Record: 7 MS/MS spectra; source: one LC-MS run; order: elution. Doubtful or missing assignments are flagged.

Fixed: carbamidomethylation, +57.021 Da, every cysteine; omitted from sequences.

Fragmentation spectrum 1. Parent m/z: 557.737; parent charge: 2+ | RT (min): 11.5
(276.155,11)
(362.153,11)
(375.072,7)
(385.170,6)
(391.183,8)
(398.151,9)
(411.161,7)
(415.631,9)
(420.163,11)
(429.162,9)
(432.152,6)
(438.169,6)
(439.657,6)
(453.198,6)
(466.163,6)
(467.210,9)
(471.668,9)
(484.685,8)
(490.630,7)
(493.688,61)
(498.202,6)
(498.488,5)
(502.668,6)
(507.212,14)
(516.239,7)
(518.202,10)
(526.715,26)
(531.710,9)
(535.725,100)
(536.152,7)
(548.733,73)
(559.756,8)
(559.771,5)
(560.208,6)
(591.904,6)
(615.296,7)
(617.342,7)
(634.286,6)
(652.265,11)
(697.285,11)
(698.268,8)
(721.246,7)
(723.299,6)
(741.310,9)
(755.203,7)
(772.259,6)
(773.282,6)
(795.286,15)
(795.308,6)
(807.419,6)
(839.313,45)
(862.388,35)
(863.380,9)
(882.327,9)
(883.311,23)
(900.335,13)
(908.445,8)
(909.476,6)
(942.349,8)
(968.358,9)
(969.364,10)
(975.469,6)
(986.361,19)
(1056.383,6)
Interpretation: TLDDQIDEK with a calcium ion in place of two protons (+37.947 Da) (unlocalised)
Conf.: 90%
Assignments:
- 276.155: y2
- 391.183: y3
- 900.335: y7
- 507.212: y8++
- 839.313: b7
- 968.358: b8
- 615.296: y5-NH3
- 882.327: y7-H2O
- 883.311: y7-NH3
- 498.202: y8-H2O++
- 548.733: prec-H2O++
- 969.364: b8 13C

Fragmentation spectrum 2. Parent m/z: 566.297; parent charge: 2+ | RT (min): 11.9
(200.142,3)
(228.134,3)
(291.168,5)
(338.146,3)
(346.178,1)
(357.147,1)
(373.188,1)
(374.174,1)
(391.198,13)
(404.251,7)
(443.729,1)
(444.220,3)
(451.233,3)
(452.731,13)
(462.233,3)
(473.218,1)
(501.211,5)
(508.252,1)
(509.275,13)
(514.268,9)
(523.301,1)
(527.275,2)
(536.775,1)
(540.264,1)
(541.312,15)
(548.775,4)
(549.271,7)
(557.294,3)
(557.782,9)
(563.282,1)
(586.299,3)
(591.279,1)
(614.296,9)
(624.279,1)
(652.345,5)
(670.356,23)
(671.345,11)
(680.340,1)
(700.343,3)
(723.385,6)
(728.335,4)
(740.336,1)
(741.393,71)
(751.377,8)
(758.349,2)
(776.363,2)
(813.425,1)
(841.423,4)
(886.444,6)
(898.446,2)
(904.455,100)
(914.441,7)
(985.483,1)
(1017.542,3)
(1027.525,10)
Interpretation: NLYAEHIGSK
Conf.: 99%
Assignments:
- 291.168: y3
- 404.251: y4
- 541.312: y5
- 670.356: y6
- 741.393: y7
- 904.455: y8
- 452.731: y8++
- 1017.542: y9
- 509.275: y9++
- 228.134: b2
- 391.198: b3
- 462.233: b4
- 591.279: b5
- 728.335: b6
- 841.423: b7
- 898.446: b8
- 985.483: b9
- 523.301: y5-H2O
- 652.345: y6-H2O
- 723.385: y7-H2O
- 886.444: y8-H2O
- 443.729: y8-H2O++
- 373.188: b3-H2O
- 374.174: b3-NH3
- 444.220: b4-H2O
- 200.142: a2
- 563.282: a5
- 700.343: a6
- 813.425: a7
- 557.294: prec-H2O++
- 557.782: prec-NH3++
- 338.146: int(AEH)
- 451.233: int(AEHI)
- 501.211: int(YAEH)

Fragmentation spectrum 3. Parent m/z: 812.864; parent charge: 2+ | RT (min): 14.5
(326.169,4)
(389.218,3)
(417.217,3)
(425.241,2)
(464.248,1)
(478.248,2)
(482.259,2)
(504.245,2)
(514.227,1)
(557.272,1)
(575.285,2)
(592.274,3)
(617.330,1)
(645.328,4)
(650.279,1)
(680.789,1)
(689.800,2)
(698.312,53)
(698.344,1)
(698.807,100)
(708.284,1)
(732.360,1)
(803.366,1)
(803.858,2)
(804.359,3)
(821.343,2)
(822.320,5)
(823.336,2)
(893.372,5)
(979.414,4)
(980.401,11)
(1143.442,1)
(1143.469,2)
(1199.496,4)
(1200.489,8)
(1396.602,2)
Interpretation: DIPVGYSANDDSN[+0.9840]TR
Conf.: 40%
Lower-ranked matches: DIPVGYSAN[+0.9840]DDSNTR (confidence 30%); something unlisted (confidence 30%)
Same sequence; the site is what is uncertain.
Assignments under the best match:
- 708.284: y6
- 822.320: y7
- 893.372: y8
- 980.401: y9
- 1143.442: y10
- 1200.489: y11
- 650.279: y12++
- 1396.602: y13
- 698.807: y13++
- 326.169: b3
- 425.241: b4
- 482.259: b5
- 645.328: b6
- 732.360: b7
- 689.800: y13-H2O++
- 464.248: b5-H2O
- 617.330: a6
- 803.858: prec-H2O++
- 804.359: prec-NH3++
- 417.217: int(PVGY)
- 504.245: int(PVGYS)
- 575.285: int(PVGYSA)

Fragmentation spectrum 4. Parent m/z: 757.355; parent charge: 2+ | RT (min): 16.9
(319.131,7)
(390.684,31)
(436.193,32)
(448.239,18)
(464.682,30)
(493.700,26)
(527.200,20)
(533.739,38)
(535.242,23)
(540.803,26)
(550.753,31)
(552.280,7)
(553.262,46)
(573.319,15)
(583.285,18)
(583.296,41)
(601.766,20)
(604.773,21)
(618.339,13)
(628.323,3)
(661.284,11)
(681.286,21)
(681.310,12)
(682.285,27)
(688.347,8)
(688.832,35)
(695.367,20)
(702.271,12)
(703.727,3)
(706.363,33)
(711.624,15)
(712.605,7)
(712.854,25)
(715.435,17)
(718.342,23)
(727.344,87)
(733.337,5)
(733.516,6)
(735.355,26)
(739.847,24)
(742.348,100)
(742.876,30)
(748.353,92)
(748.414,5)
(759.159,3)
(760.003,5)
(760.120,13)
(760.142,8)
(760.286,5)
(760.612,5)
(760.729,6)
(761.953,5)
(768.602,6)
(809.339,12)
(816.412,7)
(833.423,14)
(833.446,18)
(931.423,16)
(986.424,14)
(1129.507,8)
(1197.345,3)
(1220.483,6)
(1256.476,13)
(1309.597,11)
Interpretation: VVSEIDQSVAICR plus a potassium ion in place of a proton (+37.956 Da), site not determined
Conf.: 30%
Lower-ranked matches: something unlisted (confidence 70%)
Assignments:
- 448.239: y3
- 618.339: y5
- 833.423: y7
- 986.424: y8
- 493.700: y8++
- 681.286: b6
- 809.339: b7
- 688.347: y6-NH3
- 816.412: y7-NH3
- 748.353: prec-H2O++

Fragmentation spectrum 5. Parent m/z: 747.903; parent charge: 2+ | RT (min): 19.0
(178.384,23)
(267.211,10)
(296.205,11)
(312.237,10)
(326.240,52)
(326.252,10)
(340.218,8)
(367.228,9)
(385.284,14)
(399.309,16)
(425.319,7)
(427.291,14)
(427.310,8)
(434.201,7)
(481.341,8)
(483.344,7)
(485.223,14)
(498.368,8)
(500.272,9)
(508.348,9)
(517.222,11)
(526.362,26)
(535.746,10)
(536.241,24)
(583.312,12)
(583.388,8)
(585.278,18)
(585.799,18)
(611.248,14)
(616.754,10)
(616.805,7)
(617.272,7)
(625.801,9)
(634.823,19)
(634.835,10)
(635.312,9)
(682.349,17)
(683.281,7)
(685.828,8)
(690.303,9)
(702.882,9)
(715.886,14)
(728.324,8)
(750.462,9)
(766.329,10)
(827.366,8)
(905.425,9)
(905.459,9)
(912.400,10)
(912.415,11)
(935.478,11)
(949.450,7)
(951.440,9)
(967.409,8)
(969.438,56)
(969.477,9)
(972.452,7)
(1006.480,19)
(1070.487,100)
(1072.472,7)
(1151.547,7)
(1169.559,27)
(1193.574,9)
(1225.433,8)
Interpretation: ILVVTGPEM[+15.9949]GATYK
Conf.: 50%
Lower-ranked matches: something unlisted (confidence 50%)
Assignments:
- 912.415: y8
- 969.438: y9
- 485.223: y9++
- 1070.487: y10
- 535.746: y10++
- 1169.559: y11
- 585.278: y11++
- 634.823: y12++
- 326.240: b3
- 425.319: b4
- 526.362: b5
- 583.388: b6
- 951.440: y9-H2O
- 1151.547: y11-H2O
- 625.801: y12-H2O++
- 682.349: y13-H2O++
- 508.348: b5-H2O
- 498.368: a5

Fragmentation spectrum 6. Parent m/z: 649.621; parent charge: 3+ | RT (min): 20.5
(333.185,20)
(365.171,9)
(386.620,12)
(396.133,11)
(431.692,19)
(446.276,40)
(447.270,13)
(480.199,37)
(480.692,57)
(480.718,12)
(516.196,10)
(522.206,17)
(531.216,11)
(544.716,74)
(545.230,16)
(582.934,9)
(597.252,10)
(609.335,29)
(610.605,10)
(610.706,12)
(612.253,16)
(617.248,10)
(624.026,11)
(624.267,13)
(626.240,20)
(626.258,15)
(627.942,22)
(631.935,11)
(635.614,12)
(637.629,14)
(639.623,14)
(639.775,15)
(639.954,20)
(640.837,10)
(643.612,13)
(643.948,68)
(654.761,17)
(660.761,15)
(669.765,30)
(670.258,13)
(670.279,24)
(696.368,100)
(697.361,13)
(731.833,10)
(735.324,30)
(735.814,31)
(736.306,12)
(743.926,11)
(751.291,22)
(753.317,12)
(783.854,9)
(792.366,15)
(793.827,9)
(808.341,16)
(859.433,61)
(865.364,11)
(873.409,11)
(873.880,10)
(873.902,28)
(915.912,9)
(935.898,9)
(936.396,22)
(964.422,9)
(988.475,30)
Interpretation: SNYLISQDEYSYISAR, carrying a calcium ion in place of two protons (+37.947 Da) at an undetermined site
Conf.: 40%
Lower-ranked matches: something unlisted (confidence 60%)
Assignments:
- 333.185: y3
- 446.276: y4
- 609.335: y5
- 696.368: y6
- 859.433: y7
- 988.475: y8
- 735.324: y12++
- 626.258: y10-H2O++
- 669.765: y11-H2O++
- 670.258: y11-NH3++
- 643.612: prec-H2O+++
- 643.948: prec-NH3+++

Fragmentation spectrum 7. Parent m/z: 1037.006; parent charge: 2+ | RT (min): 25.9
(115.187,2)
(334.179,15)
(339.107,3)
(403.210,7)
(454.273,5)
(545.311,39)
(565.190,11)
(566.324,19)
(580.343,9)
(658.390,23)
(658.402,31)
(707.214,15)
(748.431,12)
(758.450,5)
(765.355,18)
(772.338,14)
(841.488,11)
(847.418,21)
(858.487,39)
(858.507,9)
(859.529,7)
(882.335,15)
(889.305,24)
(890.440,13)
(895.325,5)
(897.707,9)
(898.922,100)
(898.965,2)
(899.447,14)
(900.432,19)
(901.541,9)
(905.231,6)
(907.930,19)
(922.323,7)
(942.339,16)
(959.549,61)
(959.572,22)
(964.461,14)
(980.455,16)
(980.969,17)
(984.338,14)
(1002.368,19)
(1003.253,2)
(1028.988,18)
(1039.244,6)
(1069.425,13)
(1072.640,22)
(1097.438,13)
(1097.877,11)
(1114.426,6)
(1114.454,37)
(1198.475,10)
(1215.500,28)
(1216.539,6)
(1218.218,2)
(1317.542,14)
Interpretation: IYGN[+0.9840]DCNYLTTVLNVANK
Conf.: 60%
Lower-ranked matches: IYGNDCN[+0.9840]YLTTVLNVANK (confidence 20%); something unlisted (confidence 20%)
Same sequence; the site is what is uncertain.
Assignments under the best match:
- 545.311: y5
- 658.390: y6
- 858.507: y8
- 959.549: y9
- 1072.640: y10
- 898.922: y16++
- 980.455: y17++
- 334.179: b3
- 1114.454: b9
- 1215.500: b10
- 841.488: y8-NH3
- 984.338: b8-NH3
- 1097.438: b9-NH3
- 1198.475: b10-NH3

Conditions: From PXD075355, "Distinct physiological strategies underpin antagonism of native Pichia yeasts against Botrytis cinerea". Species in the dataset: Pichia kudriavzevii and Pichia kluyveri. Experimental condition: material: cells from culture; treatment: mono-culture. Proteolysis: trypsin. The mass spectrometer used for acquisition was timsTOF Pro.